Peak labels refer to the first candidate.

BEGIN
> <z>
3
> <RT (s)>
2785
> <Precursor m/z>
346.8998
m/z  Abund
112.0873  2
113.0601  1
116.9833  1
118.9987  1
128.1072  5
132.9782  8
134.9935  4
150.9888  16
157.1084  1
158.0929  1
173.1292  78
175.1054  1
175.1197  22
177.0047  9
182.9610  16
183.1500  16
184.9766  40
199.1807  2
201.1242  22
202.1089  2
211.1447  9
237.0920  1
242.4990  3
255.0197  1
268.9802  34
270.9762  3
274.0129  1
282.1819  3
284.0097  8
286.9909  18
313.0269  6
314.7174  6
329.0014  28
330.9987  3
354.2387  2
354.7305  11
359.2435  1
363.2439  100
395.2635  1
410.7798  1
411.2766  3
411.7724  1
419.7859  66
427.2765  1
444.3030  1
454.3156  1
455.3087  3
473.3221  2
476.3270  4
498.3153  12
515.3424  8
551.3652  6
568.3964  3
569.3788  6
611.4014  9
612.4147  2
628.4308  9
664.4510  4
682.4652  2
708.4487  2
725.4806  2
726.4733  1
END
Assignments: 112.0873 Imm-R-NH3 | 157.1084 y1-H2O | 158.0929 y1-NH3 | 173.1292 a2 | 175.1197 y1 | 183.1500 int. LP-CO | 201.1242 b2 | 211.1447 int. LP | 242.4990 y6^3 | 282.1819 int. PLA | 314.7174 y5^2 | 354.7305 y6-NH3^2 | 363.2439 y6^2 | 395.2635 int. LPLA | 411.2766 y7-NH3^2 | 419.7859 y7^2 | 427.2765 y3-NH3 | 444.3030 y3 | 454.3156 int. LALR | 476.3270 y8^2 | 498.3153 y4-NH3 | 515.3424 y4 | 551.3652 int. PLALR | 611.4014 y5-NH3 | 628.4308 y5 | 708.4487 y6-NH3 | 725.4806 y6
Proposed peptide: SLLPLALRR, probability 0.99
Error: +6.4 ppm
Matched intensity: 63%

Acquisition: The sample originates from Homo sapiens. The peptides come from proteins digested with trypsin. Fragmentation by HCD.